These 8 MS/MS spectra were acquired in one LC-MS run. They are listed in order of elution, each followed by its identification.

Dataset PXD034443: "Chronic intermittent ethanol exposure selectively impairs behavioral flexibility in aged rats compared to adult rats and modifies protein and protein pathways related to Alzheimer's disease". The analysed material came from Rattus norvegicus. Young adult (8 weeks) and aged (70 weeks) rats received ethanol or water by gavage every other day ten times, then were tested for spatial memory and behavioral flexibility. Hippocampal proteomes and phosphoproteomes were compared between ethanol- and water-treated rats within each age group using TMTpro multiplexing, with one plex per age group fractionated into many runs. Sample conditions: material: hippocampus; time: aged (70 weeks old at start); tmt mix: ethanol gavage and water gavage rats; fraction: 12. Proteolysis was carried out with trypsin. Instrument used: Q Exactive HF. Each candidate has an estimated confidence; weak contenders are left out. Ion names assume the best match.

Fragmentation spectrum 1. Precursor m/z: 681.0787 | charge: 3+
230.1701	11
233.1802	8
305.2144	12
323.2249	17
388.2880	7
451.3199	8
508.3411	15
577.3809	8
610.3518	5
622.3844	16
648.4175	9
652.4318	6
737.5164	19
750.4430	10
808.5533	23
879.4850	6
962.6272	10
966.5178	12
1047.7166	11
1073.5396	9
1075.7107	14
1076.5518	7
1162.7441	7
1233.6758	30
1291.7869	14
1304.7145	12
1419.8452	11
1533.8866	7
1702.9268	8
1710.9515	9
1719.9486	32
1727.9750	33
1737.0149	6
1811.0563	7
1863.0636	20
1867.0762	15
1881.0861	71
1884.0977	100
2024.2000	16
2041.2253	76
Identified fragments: 451.3199: y1 +K(tmtpro), 508.3411: y2 +G, 622.3844: y3 +N, 750.4430: y4 +Q, 879.4850: y5 +E, 966.5178: y6 +S, 1233.6758: y9 +PGL, 1304.7145: y10 +A, 737.5164: b1 +(tmtpro)-K(tmtpro), 808.5533: b2 +A, 962.6272: b4 +PG, 1075.7107: b5 +L, 1162.7441: b6 +S, 1291.7869: b7 +E, 1419.8452: b8 +Q, 1533.8866: b9 +N, 1047.7166: a5, 2041.2253: p, 305.2144: intact tag
Putative peptide: (tmtpro)-K(tmtpro)APGLSEQNGK(tmtpro)
Reliability: almost certain, 99%
Mods: a TMTpro tag on the N-terminus, a TMTpro tag on K1 and a TMTpro tag on K11
Monoisotopic mass: 2040.2149 Da
Explained intensity: 44%
Bonds covered: 9 of 10
Protein match: Regulating synaptic membrane exocytosis protein 1 (Rims1, Q9JIR4)

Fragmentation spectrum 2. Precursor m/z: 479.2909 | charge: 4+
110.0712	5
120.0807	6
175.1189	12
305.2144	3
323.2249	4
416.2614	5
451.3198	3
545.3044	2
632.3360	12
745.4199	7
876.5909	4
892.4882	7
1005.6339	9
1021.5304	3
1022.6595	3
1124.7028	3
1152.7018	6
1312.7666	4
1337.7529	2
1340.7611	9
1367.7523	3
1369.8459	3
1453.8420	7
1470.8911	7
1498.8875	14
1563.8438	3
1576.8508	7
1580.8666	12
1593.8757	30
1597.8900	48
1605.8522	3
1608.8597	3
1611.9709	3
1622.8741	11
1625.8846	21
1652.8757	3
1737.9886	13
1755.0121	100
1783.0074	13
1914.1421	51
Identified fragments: 175.1189: y1 +R, 416.2614: y3 +LQ, 545.3044: y4 +E, 632.3360: y5 +S, 745.4199: y6 +L, 892.4882: y7 +F, 1021.5304: y8 +E, 1453.8420: y9 +K(tmtpro), 1022.6595: b3 +(tmtpro)-RK(tmtpro)E, 1369.8459: b6 +FLS, 1498.8875: b7 +E, 1611.9709: b8 +L, 876.5909: b2-NH3, 1005.6339: b3-NH3, 1152.7018: b4-NH3, 1470.8911: a7, 1914.1421: p, 120.0807: imm F, 305.2144: intact tag
Putative peptide: (tmtpro)-RK(tmtpro)EFLSELQR
Reliability: almost certain, 99%
Mods: a TMTpro tag on the N-terminus and a TMTpro tag on K2
Monoisotopic mass: 1913.1344 Da
Explained intensity: 35%
Bonds covered: 9 of 9
Protein match: Septin-8 (Septin8, B0BNF1)

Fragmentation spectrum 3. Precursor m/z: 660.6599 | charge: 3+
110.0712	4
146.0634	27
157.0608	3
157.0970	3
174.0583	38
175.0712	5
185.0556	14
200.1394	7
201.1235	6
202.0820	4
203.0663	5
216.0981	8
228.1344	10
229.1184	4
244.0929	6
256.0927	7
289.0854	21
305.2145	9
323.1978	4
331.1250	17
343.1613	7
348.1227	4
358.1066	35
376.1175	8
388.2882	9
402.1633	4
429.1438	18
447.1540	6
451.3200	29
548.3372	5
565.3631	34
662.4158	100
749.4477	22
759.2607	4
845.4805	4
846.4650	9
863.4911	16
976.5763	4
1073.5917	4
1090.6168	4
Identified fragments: 451.3200: y1 +K(tmtpro), 565.3631: y2 +N, 662.4158: y3 +P, 749.4477: y4 +S, 863.4911: y5 +N, 976.5763: y6 +L, 1090.6168: y7 +N, 174.0583: b1 +(ac)-M, 289.0854: b2 +D, 376.1175: b3 +S, 447.1540: b4 +A, 548.3372: y2-NH3, 323.1978: y3-NH3++, 845.4805: y5-H2O, 846.4650: y5-NH3, 1073.5917: y7-NH3, 358.1066: b3-H2O, 429.1438: b4-H2O, 759.2607: b7-H2O, 146.0634: a1, 348.1227: a3, 175.0712: internal DS-CO, 185.0556: internal DS-H2O, 200.1394: internal IN-CO, 201.1235: internal DI-CO, 202.0820: internal NS, 203.0663: internal DS, 216.0981: internal SQ, 228.1344: internal IN, 229.1184: internal DI, 244.0929: internal QD, 331.1250: internal SQD, 343.1613: internal DIN, 402.1633: internal ASQD, 305.2145: intact tag
Putative peptide: (ac)-MDSASQDINLNSPNK(tmtpro)
Reliability: almost certain, 99%
Mods: acetylation on the N-terminus and a TMTpro tag on K15
Monoisotopic mass: 1978.9591 Da
Explained intensity: 95%
Bonds covered: 11 of 14
Protein match: Tumor protein D54 (Tpd52l2, Q6PCT3)

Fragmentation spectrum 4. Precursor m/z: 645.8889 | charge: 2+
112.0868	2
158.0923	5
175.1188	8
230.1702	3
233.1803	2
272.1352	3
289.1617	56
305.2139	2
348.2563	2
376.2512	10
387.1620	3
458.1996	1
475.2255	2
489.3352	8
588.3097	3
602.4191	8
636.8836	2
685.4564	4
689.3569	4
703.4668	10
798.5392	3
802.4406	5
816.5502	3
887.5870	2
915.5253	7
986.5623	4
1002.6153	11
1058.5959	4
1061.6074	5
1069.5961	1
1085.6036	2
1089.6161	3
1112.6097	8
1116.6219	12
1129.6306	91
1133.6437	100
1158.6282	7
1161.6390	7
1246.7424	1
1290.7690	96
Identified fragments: 175.1188: y1 +R, 289.1617: y3 +GG, 475.2255: y5 +AD, 588.3097: y6 +L, 689.3569: y7 +T, 802.4406: y8 +L, 915.5253: y9 +L, 376.2512: b1 +(tmtpro)-A, 489.3352: b2 +L, 602.4191: b3 +L, 703.4668: b4 +T, 816.5502: b5 +L, 887.5870: b6 +A, 1002.6153: b7 +D, 158.0923: y1-NH3, 272.1352: y3-NH3, 387.1620: y4-NH3, 458.1996: y5-NH3, 685.4564: b4-H2O, 798.5392: b5-H2O, 348.2563: a1, 636.8836: p-H2O++, 1290.7690: p, 112.0868: imm R-NH3, 305.2139: intact tag
Putative peptide: (tmtpro)-ALLTLADGGR
Reliability: almost certain, 99%
Mods: a TMTpro tag on the N-terminus
Monoisotopic mass: 1289.7628 Da
Explained intensity: 51%
Bonds covered: 8 of 9
Protein match: Annexin A3 (Anxa3, P14669)

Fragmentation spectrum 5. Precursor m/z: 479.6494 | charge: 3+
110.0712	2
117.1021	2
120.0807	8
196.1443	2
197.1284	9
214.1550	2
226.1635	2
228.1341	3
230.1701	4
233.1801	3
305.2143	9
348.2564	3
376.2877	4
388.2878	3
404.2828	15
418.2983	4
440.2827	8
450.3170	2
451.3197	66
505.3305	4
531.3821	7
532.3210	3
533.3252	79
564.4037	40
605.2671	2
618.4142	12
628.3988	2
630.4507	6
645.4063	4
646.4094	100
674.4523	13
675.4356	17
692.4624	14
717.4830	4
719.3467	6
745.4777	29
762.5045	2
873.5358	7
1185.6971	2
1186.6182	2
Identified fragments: 451.3197: y1 +K(tmtpro), 226.1635: y1++, 564.4037: y2 +L, 692.4624: y3 +Q, 404.2828: b1 +(tmtpro)-V, 533.3252: b2 +E, 646.4094: b3 +L, 745.4777: b4 +V, 873.5358: b5 +Q, 674.4523: y3-H2O, 675.4356: y3-NH3, 628.3988: b3-H2O, 376.2877: a1, 505.3305: a2, 618.4142: a3, 717.4830: a4, 228.1341: internal VQ, 305.2143: intact tag
Putative peptide: (tmtpro)-VELVQLK(tmtpro)
Reliability: almost certain, 99%
Mods: a TMTpro tag on the N-terminus and a TMTpro tag on K7
Monoisotopic mass: 1435.9259 Da
Explained intensity: 83%
Bonds covered: 6 of 6

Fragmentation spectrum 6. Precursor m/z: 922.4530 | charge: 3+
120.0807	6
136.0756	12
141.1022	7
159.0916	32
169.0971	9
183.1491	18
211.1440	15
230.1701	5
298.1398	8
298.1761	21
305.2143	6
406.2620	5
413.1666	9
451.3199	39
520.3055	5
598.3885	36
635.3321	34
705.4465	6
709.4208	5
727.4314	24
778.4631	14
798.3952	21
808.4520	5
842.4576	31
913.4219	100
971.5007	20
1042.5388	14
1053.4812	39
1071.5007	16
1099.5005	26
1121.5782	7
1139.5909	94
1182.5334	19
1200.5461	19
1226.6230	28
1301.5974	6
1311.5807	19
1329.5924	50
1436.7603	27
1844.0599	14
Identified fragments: 451.3199: y1 +K(tmtpro), 598.3885: y2 +F, 727.4314: y3 +E, 842.4576: y4 +D, 971.5007: y5 +E, 1042.5388: y6 +A, 1139.5909: y7 +P, 1226.6230: y8 +S, 1436.7603: y10 +PL, 406.2620: b1 +(tmtpro)-T, 520.3055: b2 +N, 635.3321: b3 +D, 798.3952: b4 +Y, 913.4219: b5 +D, 1099.5005: b6 +W, 1200.5461: b7 +T, 1329.5924: b8 +E, 709.4208: y3-H2O, 1121.5782: y7-H2O, 1182.5334: b7-H2O, 1311.5807: b8-H2O, 1071.5007: a6, 1301.5974: a8, 141.1022: internal PA-CO, 169.0971: internal PA, 183.1491: internal PL-CO, 211.1440: internal PL, 298.1398: internal PAE, 298.1761: internal PLS, 413.1666: internal PAED, 120.0807: imm F, 136.0756: imm Y, 159.0916: imm W, 305.2143: intact tag
Putative peptide: (tmtpro)-TNDYDWTEPLSPAEDEFK(tmtpro)
Reliability: almost certain, 99%
Mods: a TMTpro tag on the N-terminus and a TMTpro tag on K18
Monoisotopic mass: 2764.3365 Da
Explained intensity: 90%
Bonds covered: 16 of 17
Protein match: dipeptidyl-peptidase IV (Dpp9, A0A8I6GBE0)

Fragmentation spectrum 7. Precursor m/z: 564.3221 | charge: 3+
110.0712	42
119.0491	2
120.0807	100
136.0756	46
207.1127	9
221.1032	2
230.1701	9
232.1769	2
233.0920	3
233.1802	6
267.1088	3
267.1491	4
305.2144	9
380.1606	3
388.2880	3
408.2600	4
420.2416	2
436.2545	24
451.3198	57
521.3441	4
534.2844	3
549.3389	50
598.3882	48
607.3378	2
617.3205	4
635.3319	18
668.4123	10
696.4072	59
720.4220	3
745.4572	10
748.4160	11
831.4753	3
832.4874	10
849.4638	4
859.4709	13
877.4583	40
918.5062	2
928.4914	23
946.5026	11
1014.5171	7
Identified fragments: 451.3198: y1 +K(tmtpro), 598.3882: y2 +F, 745.4572: y3 +F, 832.4874: y4 +S, 436.2545: b1 +(tmtpro)-M, 549.3389: b2 +L, 696.4072: b3 +F, 859.4709: b4 +Y, 946.5026: b5 +S, 928.4914: b5-H2O, 408.2600: a1, 521.3441: a2, 668.4123: a3, 831.4753: a4, 918.5062: a5, 120.0807: imm F, 136.0756: imm Y, 305.2144: intact tag
Putative peptide: (tmtpro)-MLFYSFFK(tmtpro)
Reliability: almost certain, 99%
Mods: a TMTpro tag on the N-terminus and a TMTpro tag on K8
Monoisotopic mass: 1689.9450 Da
Explained intensity: 73%
Bonds covered: 7 of 7

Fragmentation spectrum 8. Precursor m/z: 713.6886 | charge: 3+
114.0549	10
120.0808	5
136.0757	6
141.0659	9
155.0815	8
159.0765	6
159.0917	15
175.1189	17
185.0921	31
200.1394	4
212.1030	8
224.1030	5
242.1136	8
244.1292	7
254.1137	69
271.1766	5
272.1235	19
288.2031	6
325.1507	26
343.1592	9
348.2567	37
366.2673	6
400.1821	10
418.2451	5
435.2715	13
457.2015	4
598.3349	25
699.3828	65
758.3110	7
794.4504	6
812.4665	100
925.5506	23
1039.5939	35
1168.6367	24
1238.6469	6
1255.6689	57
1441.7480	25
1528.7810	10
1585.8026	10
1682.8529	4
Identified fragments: 175.1189: y1 +R, 288.2031: y2 +L, 435.2715: y3 +F, 598.3349: y4 +Y, 699.3828: y5 +T, 812.4665: y6 +L, 925.5506: y7 +I, 1039.5939: y8 +N, 1168.6367: y9 +E, 1255.6689: y10 +S, 1441.7480: y11 +W, 1528.7810: y12 +S, 1585.8026: y13 +G, 1682.8529: y14 +P, 114.0549: b1 +(ac)-A, 185.0921: b2 +A, 272.1235: b3 +S, 343.1592: b4 +A, 400.1821: b5 +G, 457.2015: b6 +G, 271.1766: y2-NH3, 418.2451: y3-NH3, 794.4504: y6-H2O, 1238.6469: y10-NH3, 254.1137: b3-H2O, 325.1507: b4-H2O, 244.1292: a3, 141.0659: internal AS-H2O, 155.0815: internal GP, 159.0765: internal AS, 212.1030: internal GGP, 224.1030: internal PGS-H2O, 242.1136: internal PGS, 120.0808: imm F, 136.0757: imm Y, 159.0917: imm W
Putative peptide: (ac)-AASAGGPGSWSENILTYFLR
Reliability: almost certain, 99%
Mods: acetylation on the N-terminus
Monoisotopic mass: 2138.0433 Da
Explained intensity: 93%
Bonds covered: 19 of 19
Protein match: Family with sequence similarity 151, member B (Fam151b, A0ABZ3NNM5)